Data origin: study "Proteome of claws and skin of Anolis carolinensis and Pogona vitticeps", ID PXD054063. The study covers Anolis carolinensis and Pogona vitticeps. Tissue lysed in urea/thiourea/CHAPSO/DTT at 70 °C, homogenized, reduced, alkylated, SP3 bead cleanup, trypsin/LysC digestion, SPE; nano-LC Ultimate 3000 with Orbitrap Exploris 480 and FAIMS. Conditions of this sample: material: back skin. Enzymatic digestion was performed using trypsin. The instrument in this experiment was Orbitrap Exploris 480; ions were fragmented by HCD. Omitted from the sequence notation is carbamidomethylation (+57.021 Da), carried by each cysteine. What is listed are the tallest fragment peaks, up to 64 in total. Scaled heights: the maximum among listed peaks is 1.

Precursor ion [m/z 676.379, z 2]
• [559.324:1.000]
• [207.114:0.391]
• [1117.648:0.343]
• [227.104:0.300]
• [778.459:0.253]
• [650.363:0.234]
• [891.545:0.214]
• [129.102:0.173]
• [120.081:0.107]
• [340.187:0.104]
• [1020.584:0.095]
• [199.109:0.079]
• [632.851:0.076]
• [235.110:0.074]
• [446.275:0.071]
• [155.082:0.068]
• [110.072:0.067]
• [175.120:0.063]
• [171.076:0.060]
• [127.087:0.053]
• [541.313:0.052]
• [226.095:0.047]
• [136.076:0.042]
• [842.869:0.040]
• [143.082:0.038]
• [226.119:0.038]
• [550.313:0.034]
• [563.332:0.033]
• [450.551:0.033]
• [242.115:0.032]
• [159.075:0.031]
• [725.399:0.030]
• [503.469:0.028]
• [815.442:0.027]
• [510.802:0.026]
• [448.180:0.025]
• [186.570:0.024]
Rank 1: SFPELKSFLQR (prob. 0.99)
Modifications: none
Elemental formula: C63H98N16O17
Theoretical neutral mass: 1350.7296 Da
Intensity explained: 79%
Cleavages seen: 8 of 10
Protein: Collagen alpha-3(VI) chain isoform X2 (COL6A3, A0A6J0UD58)
Protein positions: 1048-1058
Measured neutral mass: 1350.743 Da
Fragment annotation:
• [559.324:1.000] [y9²⁺]
• [207.114:0.391] [a2]
• [1117.648:0.343] [y9]
• [227.104:0.300] [internal-PE]
• [778.459:0.253] [y6]
• [650.363:0.234] [y5]
• [891.545:0.214] [y7]
• [129.102:0.173] [unknown]
• [120.081:0.107] [imm. F]
• [340.187:0.104] [internal-PEL]
• [1020.584:0.095] [y8]
• [199.109:0.079] [internal-PE-CO]
• [632.851:0.076] [y10²⁺]
• [235.110:0.074] [b2]
• [446.275:0.071] [y7²⁺]
• [155.082:0.068] [unknown]
• [110.072:0.067] [unknown]
• [175.120:0.063] [y1]
• [171.076:0.060] [unknown]
• [127.087:0.053] [unknown]
• [541.313:0.052] [unknown]
• [226.095:0.047] [unknown]
• [136.076:0.042] [unknown]
• [842.869:0.040] [unknown]
• [143.082:0.038] [unknown]
• [226.119:0.038] [unknown]
• [550.313:0.034] [y9-H2O²⁺]
• [563.332:0.033] [y4]
• [450.551:0.033] [unknown]
• [242.115:0.032] [unknown]
• [159.075:0.031] [unknown]
• [725.399:0.030] [unknown]
• [503.469:0.028] [unknown]
• [815.442:0.027] [unknown]
• [510.802:0.026] [y8²⁺]
• [448.180:0.025] [unknown]
• [186.570:0.024] [unknown]